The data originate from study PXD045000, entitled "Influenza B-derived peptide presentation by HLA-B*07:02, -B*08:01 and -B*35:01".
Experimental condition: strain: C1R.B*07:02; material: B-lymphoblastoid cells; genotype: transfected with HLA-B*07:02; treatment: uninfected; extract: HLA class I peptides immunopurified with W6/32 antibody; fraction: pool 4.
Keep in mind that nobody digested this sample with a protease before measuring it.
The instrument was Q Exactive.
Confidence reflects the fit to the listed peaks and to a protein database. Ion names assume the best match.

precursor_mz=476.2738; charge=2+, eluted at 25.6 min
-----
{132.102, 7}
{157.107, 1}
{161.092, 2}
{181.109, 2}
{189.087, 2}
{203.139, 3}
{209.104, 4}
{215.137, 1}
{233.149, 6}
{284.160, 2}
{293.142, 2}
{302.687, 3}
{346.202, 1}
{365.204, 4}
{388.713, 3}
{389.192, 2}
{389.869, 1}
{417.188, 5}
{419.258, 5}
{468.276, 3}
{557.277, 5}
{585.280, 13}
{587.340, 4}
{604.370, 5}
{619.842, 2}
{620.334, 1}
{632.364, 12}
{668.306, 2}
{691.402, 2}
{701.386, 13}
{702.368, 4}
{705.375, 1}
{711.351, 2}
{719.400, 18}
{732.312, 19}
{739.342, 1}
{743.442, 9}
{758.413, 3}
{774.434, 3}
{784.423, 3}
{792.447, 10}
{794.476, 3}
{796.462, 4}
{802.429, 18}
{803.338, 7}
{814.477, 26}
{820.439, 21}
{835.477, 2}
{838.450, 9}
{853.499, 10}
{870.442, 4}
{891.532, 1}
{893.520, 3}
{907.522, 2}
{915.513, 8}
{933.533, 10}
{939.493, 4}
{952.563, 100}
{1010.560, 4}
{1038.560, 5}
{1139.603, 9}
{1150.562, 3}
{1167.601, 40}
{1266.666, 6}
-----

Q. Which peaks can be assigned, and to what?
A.
132.102,y1
181.109,a2
209.104,b2
215.137,y2-H2O
233.149,y2
365.204,b3
587.340,y6
604.370,a6
632.364,b6
691.402,a7
701.386,b7-H2O
702.368,b7-NH3
719.400,b7
743.442,y7
792.447,a8
796.462,y8-H2O
802.429,b8-H2O
814.477,y8
820.439,b8

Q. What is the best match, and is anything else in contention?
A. {"HARPGLSTL": 0.99}